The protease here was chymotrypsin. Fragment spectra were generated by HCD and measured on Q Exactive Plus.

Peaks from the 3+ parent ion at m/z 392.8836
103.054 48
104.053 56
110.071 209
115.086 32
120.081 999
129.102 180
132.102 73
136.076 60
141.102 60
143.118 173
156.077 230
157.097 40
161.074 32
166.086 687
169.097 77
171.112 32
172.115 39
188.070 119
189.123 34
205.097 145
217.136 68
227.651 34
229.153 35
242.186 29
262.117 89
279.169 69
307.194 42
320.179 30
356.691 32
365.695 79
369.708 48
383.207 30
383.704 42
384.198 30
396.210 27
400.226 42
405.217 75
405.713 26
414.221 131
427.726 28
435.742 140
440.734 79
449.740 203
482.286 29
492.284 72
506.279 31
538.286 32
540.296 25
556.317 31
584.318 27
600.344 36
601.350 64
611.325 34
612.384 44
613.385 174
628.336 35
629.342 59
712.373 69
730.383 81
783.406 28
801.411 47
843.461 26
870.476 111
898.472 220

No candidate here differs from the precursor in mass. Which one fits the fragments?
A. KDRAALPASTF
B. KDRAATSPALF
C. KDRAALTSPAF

KDRAATSPALF, candidate B.

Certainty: 0.98
Assigned peaks: Imm-F (120.081); int PA-CO (141.102); y1 (166.086); int PA (169.097); y2 (279.169); b7-H2O²⁺ (356.691); b7²⁺ (365.695); b3-NH3 (383.207); b3 (400.226); b8-H2O²⁺ (405.217); b8-NH3²⁺ (405.713); b8²⁺ (414.221); b9-H2O²⁺ (440.734); b9²⁺ (449.740); b10²⁺ (506.279); b7-H2O (712.373); b7 (730.383); a9 (870.476); b9 (898.472)